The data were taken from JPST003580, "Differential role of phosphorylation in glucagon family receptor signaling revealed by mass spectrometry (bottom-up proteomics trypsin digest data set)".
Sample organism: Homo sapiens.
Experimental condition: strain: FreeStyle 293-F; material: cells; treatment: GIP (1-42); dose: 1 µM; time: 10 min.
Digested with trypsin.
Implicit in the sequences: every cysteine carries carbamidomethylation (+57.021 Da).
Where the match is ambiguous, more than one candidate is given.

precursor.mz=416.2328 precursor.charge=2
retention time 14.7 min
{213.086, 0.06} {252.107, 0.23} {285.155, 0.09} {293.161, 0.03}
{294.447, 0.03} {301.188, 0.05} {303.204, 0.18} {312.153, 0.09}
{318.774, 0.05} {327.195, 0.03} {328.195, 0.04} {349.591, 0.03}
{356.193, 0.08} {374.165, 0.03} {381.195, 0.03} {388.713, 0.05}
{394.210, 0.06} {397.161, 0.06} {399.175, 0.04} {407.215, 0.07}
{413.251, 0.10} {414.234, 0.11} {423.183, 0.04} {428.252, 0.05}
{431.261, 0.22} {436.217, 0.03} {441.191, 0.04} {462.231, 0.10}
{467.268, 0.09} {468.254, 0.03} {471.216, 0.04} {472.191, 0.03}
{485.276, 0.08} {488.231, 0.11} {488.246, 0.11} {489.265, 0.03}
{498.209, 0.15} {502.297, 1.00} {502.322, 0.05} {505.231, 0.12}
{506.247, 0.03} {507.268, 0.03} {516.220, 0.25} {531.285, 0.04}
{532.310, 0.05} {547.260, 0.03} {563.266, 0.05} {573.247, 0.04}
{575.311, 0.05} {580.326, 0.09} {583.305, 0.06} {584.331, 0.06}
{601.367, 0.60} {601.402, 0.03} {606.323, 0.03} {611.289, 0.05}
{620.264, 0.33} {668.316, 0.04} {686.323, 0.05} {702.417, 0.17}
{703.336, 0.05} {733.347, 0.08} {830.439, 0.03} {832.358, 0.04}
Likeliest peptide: ETVAQGVK
Confidence in the match: 0.99
Modified residues: none
Elemental formula: C35H62N10O13
Theoretical neutral mass: 830.4498 Da
Precursor error: +1.5 ppm
Share of listed intensity explained: 46%
Bonds covered: 5 of 7
Observed mass: 830.451 Da
Peak assignments: b2-H2O = 213.086, internal QGV = 285.155, y6++ = 301.188, y3 = 303.204, b3-H2O = 312.153, internal VAQG = 356.193, y4-H2O = 413.251, y4-NH3 = 414.234, y4 = 431.261, y5-NH3 = 485.276, y5 = 502.297, y6 = 601.367, y7 = 702.417